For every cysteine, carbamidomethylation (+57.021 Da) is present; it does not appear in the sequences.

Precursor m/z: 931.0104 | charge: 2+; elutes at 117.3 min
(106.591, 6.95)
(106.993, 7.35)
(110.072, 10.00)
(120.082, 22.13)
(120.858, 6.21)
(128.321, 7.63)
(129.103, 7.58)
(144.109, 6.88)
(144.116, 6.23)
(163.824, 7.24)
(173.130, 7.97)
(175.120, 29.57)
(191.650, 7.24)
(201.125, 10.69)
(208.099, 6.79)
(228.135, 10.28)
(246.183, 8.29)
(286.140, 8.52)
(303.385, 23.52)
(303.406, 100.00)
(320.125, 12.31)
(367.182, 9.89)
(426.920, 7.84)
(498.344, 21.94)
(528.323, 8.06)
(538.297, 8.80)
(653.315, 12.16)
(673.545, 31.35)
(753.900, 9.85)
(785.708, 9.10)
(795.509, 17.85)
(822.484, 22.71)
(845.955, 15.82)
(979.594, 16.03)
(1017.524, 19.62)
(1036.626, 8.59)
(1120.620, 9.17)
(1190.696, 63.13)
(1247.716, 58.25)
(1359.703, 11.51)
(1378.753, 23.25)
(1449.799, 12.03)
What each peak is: 175.120 [y1 +R]; 498.344 [y4 +PLI]; 795.509 [y7 +PSL]; 979.594 [y9 +PS]; 1036.626 [y10 +G]; 1190.696 [y12 +PG]; 1247.716 [y13 +G]; 1378.753 [y14 +M]; 1449.799 [y15 +A]; 845.955 [y18²⁺ +PGS]; 653.315 [b8-H2O]
What it could be:
#1 LGPGSAMGPGGPSPSLPLIR | 99%
Molecular formula: C82H137N23O24S; Monoisotopic mass: 1859.9928 Da; Error: +7.2 ppm; Intensity explained: 39%; Bond coverage: 10 of 19; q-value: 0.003; Protein's organism: Drosophila melanogaster; Residues whose order the peaks leave open: L1-G2, P3-S5, P9-G10, P12-S13, P14-L16, P17-I19

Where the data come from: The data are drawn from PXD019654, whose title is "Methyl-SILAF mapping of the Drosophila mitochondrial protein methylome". The sample is from Drosophila melanogaster. The protease used was trypsin. Fragment ions were generated by HCD.